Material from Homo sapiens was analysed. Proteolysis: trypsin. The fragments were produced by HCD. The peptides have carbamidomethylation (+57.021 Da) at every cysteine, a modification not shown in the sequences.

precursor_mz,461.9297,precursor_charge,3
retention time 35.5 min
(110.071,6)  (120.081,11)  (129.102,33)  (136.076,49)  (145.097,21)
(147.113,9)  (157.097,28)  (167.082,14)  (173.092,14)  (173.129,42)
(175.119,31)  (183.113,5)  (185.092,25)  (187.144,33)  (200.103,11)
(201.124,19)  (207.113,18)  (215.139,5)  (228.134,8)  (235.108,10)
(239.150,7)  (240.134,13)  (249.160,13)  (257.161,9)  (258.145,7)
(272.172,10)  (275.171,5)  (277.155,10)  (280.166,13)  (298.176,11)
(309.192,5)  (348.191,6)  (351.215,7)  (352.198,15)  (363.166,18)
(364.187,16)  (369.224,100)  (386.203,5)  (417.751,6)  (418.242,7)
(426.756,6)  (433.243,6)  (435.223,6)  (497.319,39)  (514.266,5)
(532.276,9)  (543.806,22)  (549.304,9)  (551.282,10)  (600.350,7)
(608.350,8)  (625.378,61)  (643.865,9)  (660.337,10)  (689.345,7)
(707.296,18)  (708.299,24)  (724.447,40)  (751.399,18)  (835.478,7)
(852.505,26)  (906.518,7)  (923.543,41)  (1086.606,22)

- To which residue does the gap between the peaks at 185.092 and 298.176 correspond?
  The step is 113.084; leucine or isoleucine (L/I) has residue mass 113.084 and matches it.

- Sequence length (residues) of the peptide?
  The peptide is 12 residues long.

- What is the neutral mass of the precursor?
  Subtract 1.00728 from the m/z and multiply the result by 3: 1382.767 Da.

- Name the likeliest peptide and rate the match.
  PSLYAQVQKPPR (high)

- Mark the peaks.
  369.224: y3
625.378: y5
136.076: immonium Y
173.129: SL-CO internal
923.543: y8
724.447: y6
497.319: y4
175.119: y1
157.097: a2
852.505: y7
185.092: b2
543.806: y9²⁺
1086.606: y9
201.124: SL internal
363.166: YAQ internal
207.113: YA-CO internal
364.187: SLY internal
352.198: y3-NH3
167.082: b2-H2O
249.160: LY-CO internal
280.166: b3-H2O
298.176: b3
200.103: AQ internal
235.108: YA internal
272.172: y2
277.155: LY internal
660.337: b6
532.276: b5
643.865: y11²⁺
257.161: QK internal
608.350: y5-NH3
228.134: QV internal
835.478: y7-NH3
600.350: y10²⁺
351.215: y3-H2O
418.242: y7-NH3²⁺
906.518: y8-NH3
426.756: y7²⁺
348.191: LYA internal
435.223: SLYA internal
514.266: b5-H2O
183.113: SL-H2O internal

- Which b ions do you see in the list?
  b2, b3, b5 and b6.

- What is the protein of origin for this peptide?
  Cadherin-5 (CDH5, P33151), residues 682 to 693.

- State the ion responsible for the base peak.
  Ion: y3. m/z: 369.224. Corresponds to the last 3 residues (PPR), charge 1+.